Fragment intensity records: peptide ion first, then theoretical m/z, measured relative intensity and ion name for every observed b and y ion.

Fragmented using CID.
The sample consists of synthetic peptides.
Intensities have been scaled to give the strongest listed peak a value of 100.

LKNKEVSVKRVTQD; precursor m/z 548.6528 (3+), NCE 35
242.186|4 "b2"
262.103|2 "y2"
356.229|2 "b3"
356.721|2 "b6^2"
363.151|1 "y3"
373.711|1 "y6^2"
400.237|2 "b7^2"
423.246|3 "y7^2"
449.771|4 "b8^2"
462.219|4 "y4"
466.762|5 "y8^2"
484.324|3 "b4"
513.819|7 "b9^2"
516.296|35 "y9^2"
580.817|6 "y10^2"
591.870|2 "b10^2"
613.367|6 "b5"
618.321|4 "y5"
641.404|2 "b11^2"
644.865|12 "y11^2"
691.928|7 "b12^2"
701.886|100 "y12^2"
712.435|3 "b6"
746.416|6 "y6"
755.957|7 "b13^2"
765.934|13 "y13^2"
799.467|2 "b7"
845.484|1 "y7"
898.536|2 "b8"
932.516|3 "y8"
1031.584|2 "y9"

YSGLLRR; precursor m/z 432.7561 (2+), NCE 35
175.119|100 "y1"
251.103|33 "b2"
279.198|14 "y4^2"
308.124|61 "b3"
331.220|12 "y2"
345.700|4 "b6^2"
351.224|62 "y6^2"
421.208|14 "b4"
444.304|23 "y3"
534.292|7 "b5"
557.388|5 "y4"
614.410|24 "y5"
690.393|85 "b6"
701.442|15 "y6"

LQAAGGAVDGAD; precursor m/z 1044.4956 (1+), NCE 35
377.130|3 "y4"
384.224|1 "b4"
441.246|4 "b5"
476.199|3 "y5"
498.267|4 "b6"
547.236|2 "y6"
569.304|17 "b7"
604.257|5 "y7"
661.279|17 "y8"
668.373|46 "b8"
732.316|18 "y9"
783.400|50 "b9"
803.353|32 "y10"
840.421|20 "b10"
911.458|100 "b11"

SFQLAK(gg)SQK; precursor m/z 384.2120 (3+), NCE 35
147.113|4 "y1"
235.108|33 "b2"
275.171|3 "y2"
302.674|25 "y4^2"
338.193|30 "y5^2"
362.203|26 "y3"
363.166|47 "b3"
394.735|26 "y6^2"
438.732|1 "b7^2"
458.764|100 "y7^2"
476.250|13 "b4"
502.762|2 "b8^2"
532.298|16 "y8^2"
547.287|11 "b5"
604.341|11 "y4"
675.378|5 "y5"

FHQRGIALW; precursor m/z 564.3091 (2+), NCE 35
205.097|9 "y1"
285.135|14 "b2"
318.181|9 "y2"
370.204|2 "b6^2"
389.218|6 "y3"
405.722|18 "b7^2"
413.193|3 "b3"
462.264|100 "b8^2"
490.775|11 "y8^2"
715.425|4 "y6"
739.400|16 "b6"
810.437|23 "b7"
843.484|21 "y7"
923.521|23 "b8"

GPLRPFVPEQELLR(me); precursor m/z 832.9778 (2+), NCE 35
268.166|3 "b3"
302.219|2 "y2"
384.232|2 "b7^2"
415.303|13 "y3"
424.267|30 "b4"
497.279|1 "b9^2"
499.287|2 "y8^2"
544.345|2 "y4"
561.309|5 "b10^2"
572.822|1 "y9^2"
621.348|3 "y10^2"
625.830|9 "b11^2"
668.388|11 "b6"
672.404|26 "y5"
682.372|6 "b12^2"
699.399|18 "y11^2"
738.914|15 "b13^2"
755.941|6 "y12^2"
767.456|35 "b7"
801.446|58 "y6"
804.467|25 "y13^2"
864.509|2 "b8"
898.499|32 "y7"
993.552|33 "b9"
997.568|8 "y8"
1121.610|4 "b10"
1144.636|4 "y9"
1241.689|100 "y10"
1250.653|27 "b11"
1363.737|8 "b12"
1476.821|22 "b13"

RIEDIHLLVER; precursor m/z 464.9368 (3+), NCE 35
175.119|3 "y1"
304.162|2 "y2"
315.203|1 "y5^2"
382.706|36 "b6^2"
383.732|17 "y6^2"
399.235|1 "b3"
403.230|9 "y3"
439.248|15 "b7^2"
440.274|100 "y7^2"
495.790|6 "b8^2"
497.788|2 "y8^2"
514.262|86 "b4"
516.314|25 "y4"
545.324|2 "b9^2"
609.846|4 "b10^2"
627.346|15 "b5"
629.398|36 "y5"
764.405|3 "b6"

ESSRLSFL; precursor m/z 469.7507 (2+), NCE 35
217.082|3 "b2"
279.170|100 "y2"
330.669|3 "b6^2"
366.202|19 "y3"
404.203|16 "b7^2"
405.229|5 "y7^2"
460.215|79 "b4"
479.286|10 "y4"
573.299|5 "b5"
635.388|3 "y5"
660.331|19 "b6"
722.420|8 "y6"
807.400|17 "b7"

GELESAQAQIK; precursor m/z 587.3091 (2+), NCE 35
187.071|8 "b2"
260.197|45 "y2"
300.155|21 "b3"
373.214|2 "y7^2"
388.255|39 "y3"
429.198|31 "b4"
437.735|4 "y8^2"
459.293|55 "y4"
494.277|82 "y9^2"
516.230|16 "b5"
558.798|54 "y10^2"
658.388|39 "y6"
715.326|38 "b7"
745.420|100 "y7"
786.363|35 "b8"
874.463|60 "y8"
914.421|82 "b9"
987.547|15 "y9"
1027.505|65 "b10"

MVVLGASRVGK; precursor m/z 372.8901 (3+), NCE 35
204.134|2 "y2"
231.116|12 "b2"
330.185|2 "b3"
337.701|8 "y7^2"
394.243|9 "y8^2"
443.777|100 "y9^2"
493.311|22 "y10^2"
674.394|2 "y7"